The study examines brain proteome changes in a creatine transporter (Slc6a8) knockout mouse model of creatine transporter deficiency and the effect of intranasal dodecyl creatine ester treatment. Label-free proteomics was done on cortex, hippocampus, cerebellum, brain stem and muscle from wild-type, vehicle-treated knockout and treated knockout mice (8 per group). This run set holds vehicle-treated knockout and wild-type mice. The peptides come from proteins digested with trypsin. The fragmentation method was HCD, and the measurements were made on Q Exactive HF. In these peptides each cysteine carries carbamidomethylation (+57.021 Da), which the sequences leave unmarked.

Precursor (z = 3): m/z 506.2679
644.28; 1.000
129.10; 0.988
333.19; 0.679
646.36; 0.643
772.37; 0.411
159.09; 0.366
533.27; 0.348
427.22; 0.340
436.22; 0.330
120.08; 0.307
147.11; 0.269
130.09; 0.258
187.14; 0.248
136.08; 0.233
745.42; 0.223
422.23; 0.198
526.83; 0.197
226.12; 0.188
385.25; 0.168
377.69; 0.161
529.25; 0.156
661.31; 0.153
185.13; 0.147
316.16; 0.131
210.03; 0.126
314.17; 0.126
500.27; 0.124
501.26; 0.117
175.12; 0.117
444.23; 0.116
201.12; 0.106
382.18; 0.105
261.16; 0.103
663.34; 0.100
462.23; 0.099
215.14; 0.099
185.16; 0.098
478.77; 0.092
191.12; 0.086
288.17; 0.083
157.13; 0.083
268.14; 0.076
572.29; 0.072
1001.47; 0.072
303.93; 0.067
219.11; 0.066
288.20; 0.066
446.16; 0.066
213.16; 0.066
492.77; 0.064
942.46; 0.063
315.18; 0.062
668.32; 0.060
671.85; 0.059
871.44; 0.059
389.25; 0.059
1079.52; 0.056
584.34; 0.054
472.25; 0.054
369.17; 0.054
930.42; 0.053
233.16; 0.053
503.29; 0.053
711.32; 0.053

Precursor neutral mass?
Subtract 1.00728 from the m/z and multiply the result by 3: 1515.782 Da.

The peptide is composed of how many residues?
12 residues in total.

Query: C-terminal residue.
K (lysine).

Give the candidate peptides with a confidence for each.
[Gln->pyro-Glu]-QRNFDKVLAEWK
Est. probability: 0.99

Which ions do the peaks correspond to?
147.11 y1 | 333.19 y2 | 462.23 y3 | 533.27 y4 | 646.36 y5 | 745.42 y6 | 268.14 b2 | 382.18 b3 | 529.25 b4 | 644.28 b5 | 772.37 b6 | 871.44 b7 | 436.22 b7++ | 492.77 b8++ | 129.10 y1-H2O | 130.09 y1-NH3 | 315.18 y2-H2O | 316.16 y2-NH3 | 444.23 y3-H2O | 377.69 b6-H2O++ | 427.22 b7-H2O++ | 501.26 a4 | 500.27 parent-H2O+++ | 157.13 internal LA-CO | 185.13 internal LA | 185.16 internal VL-CO | 213.16 internal VL | 314.17 internal LAE | 120.08 imm. F | 159.09 imm. W

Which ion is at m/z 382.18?
For m/z 382.18, the assignment is b3: the first 3 residues (QRN), charge 1+.